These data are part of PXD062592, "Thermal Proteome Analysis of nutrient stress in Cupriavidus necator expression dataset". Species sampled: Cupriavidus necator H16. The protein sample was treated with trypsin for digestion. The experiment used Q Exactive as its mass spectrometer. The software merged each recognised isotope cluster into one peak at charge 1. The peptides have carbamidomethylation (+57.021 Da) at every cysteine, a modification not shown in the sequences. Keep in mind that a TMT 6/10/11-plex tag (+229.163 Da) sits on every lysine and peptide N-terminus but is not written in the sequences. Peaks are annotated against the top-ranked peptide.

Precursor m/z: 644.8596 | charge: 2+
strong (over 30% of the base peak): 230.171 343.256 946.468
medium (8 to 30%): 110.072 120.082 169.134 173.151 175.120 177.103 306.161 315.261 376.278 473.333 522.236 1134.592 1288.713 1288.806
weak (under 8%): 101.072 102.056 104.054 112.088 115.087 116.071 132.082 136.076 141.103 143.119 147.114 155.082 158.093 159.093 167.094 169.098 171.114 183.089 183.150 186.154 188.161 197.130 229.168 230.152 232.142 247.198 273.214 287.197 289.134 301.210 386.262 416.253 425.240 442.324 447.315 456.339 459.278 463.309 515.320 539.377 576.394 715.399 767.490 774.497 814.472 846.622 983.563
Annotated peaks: 102.056 (E immonium); 104.054 (M immonium); 112.088 (R-NH3 immonium); 158.093 (y1-NH3+); 175.120 (y1+); 230.171 (tag ion); 289.134 (y2-NH3+); 306.161 (y2+); 315.261 (a1+); 343.256 (b1+); 425.240 (int. PVLD); 522.236 (y4+); 539.377 (b3+); 767.490 (b5+); 946.468 (y8+); 983.563 (b7+); 1288.713 (precursor+)
Peptide: IPVLDSEMR
P(correct): 98%
Modified residues: only the fixed ones
Formula: C53[13C]4H98N13[15N]O17S
Cleavages seen: 5 of 8
Species: Cupriavidus necator
Precursor neutral mass: 1287.705 Da
Specificity: one end was not made by the enzyme
Order taken from the database: P2-V3, L4-D5, S6-E7